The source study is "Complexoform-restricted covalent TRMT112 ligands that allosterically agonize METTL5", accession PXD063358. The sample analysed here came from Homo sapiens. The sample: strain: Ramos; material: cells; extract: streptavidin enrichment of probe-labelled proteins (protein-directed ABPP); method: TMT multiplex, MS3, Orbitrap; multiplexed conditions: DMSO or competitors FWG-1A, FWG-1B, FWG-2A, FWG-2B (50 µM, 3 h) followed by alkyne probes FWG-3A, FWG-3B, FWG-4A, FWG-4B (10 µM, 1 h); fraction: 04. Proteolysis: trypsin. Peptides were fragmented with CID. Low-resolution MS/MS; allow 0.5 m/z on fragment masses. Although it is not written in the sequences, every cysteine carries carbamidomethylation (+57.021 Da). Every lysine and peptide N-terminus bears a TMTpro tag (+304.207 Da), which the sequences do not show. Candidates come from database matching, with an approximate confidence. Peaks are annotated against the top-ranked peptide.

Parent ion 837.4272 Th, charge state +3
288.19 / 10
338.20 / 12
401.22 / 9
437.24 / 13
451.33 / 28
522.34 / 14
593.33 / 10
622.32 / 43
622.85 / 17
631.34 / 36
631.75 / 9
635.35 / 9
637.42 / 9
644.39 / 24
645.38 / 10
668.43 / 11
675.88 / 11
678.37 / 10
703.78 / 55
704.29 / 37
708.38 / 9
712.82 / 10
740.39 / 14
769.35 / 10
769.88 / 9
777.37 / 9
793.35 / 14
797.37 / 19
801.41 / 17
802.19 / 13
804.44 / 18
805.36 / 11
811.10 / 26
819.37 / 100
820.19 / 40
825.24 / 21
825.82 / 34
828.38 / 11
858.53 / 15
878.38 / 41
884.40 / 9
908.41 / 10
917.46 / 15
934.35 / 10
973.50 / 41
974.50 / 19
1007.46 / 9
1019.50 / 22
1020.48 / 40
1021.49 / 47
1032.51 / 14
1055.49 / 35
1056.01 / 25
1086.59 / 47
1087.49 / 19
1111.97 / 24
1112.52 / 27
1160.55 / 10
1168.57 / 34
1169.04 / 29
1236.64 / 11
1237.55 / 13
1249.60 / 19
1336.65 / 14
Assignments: 288.19: y2 | 401.22: y3 | 644.39: y5 | 858.53: y7 | 973.50: y8 | 1086.59: y9 | 1249.60: y10 | 675.88: y11 2+ | 797.37: y13 2+ | 804.44: b4 | 917.46: b5 | 1032.51: b6 | 1160.55: b7 | 631.34: b8 2+ | 712.82: b9 2+ | 769.35: b10 2+ | 884.40: b12 2+ | 934.35: b13 2+ | 1055.49: b15 2+ | 1112.52: b16 2+ | 1168.57: b17 2+ | 703.78: b9-H2O 2+ | 645.38: y5 isotope | 805.36: b4 isotope | 974.50: y8 isotope | 1087.49: y9 isotope
Suggested sequence: QEQNLDQTYLDDVNEIIR, 0.90
Mods: only the fixed ones | Chemical formula: C101[13C]7H173N27[15N]2O39 | Monoisotopic mass: 2509.2621 Da | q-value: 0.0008 | Precursor neutral mass: 2509.260 Da